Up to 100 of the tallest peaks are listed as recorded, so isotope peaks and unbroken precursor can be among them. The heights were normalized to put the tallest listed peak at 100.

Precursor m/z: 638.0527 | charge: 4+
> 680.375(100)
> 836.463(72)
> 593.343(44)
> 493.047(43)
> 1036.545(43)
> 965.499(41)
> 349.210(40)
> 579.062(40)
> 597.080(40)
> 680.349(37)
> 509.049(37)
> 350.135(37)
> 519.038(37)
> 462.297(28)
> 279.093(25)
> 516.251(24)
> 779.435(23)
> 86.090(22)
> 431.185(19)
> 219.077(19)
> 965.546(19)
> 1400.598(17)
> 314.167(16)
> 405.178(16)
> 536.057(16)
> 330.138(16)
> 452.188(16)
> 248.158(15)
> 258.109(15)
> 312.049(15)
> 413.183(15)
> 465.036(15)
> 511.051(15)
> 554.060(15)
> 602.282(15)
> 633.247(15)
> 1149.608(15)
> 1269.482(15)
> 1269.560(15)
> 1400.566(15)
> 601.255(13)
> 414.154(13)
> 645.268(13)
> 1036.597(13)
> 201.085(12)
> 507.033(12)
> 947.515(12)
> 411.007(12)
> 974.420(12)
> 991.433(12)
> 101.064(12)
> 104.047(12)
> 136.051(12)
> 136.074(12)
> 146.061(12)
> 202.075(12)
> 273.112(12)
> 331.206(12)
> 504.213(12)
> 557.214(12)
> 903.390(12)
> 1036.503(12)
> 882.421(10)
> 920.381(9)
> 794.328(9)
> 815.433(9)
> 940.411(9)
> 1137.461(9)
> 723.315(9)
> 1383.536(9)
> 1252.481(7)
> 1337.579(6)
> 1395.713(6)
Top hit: NSQTGNW(+3.99)QAYDMIAEGVSMITTK
Estimated confidence: probable
Mods: oxidation to kynurenine on W7
Molecular formula: C107H169N29O39S2
Share of listed intensity explained: 44%
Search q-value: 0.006
Neutral mass: 2548.182 Da
Explained peaks: imm Y = 136.074; y(2) = 248.158; internal AEG = 258.109; b(3) = 330.138; y(3)-H2O = 331.206; y(3) = 349.210; internal AYD = 350.135; b(4)-H2O = 413.183; b(4)-NH3 = 414.154; b(4) = 431.185; y(4) = 462.297; y(5) = 593.343; y(6) = 680.375; y(7) = 779.435; y(8) = 836.463; b(8) = 920.381; y(9) = 965.499; b(9)-NH3 = 974.420; b(9) = 991.433; y(10) = 1036.545; b(10)-NH3 = 1137.461; y(11) = 1149.608; b(11)-NH3 = 1252.481; b(12)-NH3 = 1383.536; y(13) = 1395.713; b(12) = 1400.566

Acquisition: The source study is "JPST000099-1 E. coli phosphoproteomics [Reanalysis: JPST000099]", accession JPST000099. Taxon: Escherichia coli. Conditions of this sample: extract: phosphopeptide enrichment. Protein digestion was performed with trypsin. The mass spectrometer used for acquisition was TripleTOF 5600.